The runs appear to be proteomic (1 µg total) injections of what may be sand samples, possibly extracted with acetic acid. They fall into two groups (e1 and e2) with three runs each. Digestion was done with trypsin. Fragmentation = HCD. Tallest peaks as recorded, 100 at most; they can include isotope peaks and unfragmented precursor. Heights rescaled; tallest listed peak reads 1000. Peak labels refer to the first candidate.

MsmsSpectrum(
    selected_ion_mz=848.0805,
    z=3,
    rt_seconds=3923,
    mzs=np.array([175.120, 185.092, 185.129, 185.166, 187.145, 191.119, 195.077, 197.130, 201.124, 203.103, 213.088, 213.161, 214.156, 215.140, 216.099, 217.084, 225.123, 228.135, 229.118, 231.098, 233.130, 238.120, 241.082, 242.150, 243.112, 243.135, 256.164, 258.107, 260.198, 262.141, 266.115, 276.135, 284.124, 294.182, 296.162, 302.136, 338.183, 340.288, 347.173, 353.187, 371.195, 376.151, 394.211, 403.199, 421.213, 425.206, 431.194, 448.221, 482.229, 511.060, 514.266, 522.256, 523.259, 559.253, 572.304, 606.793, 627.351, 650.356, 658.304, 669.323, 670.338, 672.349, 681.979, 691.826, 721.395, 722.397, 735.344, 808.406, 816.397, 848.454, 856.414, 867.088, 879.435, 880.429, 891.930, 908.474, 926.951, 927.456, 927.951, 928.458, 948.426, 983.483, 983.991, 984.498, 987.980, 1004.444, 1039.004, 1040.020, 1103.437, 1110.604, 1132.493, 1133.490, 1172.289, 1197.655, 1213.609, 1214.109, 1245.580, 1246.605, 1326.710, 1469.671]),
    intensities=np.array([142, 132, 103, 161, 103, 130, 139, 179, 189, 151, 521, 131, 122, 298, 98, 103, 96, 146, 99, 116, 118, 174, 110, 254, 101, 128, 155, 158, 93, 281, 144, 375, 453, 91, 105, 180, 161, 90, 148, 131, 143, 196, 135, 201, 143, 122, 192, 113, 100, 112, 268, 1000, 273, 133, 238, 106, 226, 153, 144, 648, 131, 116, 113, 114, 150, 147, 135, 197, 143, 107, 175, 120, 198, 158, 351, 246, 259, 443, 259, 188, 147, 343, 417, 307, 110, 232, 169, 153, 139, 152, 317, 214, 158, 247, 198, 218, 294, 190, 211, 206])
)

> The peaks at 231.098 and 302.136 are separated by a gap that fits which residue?
Gap of 71.038 observed, consistent with residue mass 71.037 for alanine (A).

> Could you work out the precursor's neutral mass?
Subtract 1.00728 from the m/z and multiply the result by 3: 2541.220 Da.

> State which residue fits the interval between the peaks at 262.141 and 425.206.
A residue mass of 163.063, that of tyrosine (Y), matches the observed gap of 163.065.

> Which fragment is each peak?
- 262.141: y_2 +DK
- 425.206: y_3 +Y
- 522.256: y_4 +P
- 669.323: y_5 +F
- 1004.444: y_8 +YGD
- 1132.493: y_9 +Q
- 1245.580: y_10 +I
- 691.826: y_11++ +H
- 1469.671: y_12 +S
- 735.344: y_12++
- 926.951: y_16++
- 983.483: y_17++ +L
- 231.098: b_2 +ET
- 302.136: b_3 +A
- 1039.004: y_18-NH3++
- 213.088: b_2-H2O
- 284.124: b_3-H2O
- 431.194: b_4-H2O
- 559.253: b_5-H2O
- 672.349: b_6-H2O
- 203.103: a_2
- 256.164: internal LAA
- 338.183: internal SHI
- 347.173: internal AFQ
- 376.151: internal PYD
- 448.221: internal TAFQ
- 523.259: y_4 isotope
- 927.456: y_16++ isotope
- 927.951: y_16++ 2nd isotope
- 928.458: y_16++ 3rd isotope
- 983.991: y_17++ isotope
- 984.498: y_17++ 2nd isotope
- 1133.490: y_9 isotope

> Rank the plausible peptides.
#1 ETAFQLAALQSHIQYGDFPYDK: 0.99

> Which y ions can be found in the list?
y2, y3, y4, y5, y8, y9, y10, y11, y12, y16 and y17.

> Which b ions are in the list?
b2 and b3.

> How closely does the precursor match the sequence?
Calculated m/z 848.0798 implies an error of +0.8 ppm.

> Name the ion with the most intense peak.
What appears at m/z 522.256 is y_4, namely the last 4 residues (PYDK), charge 1+.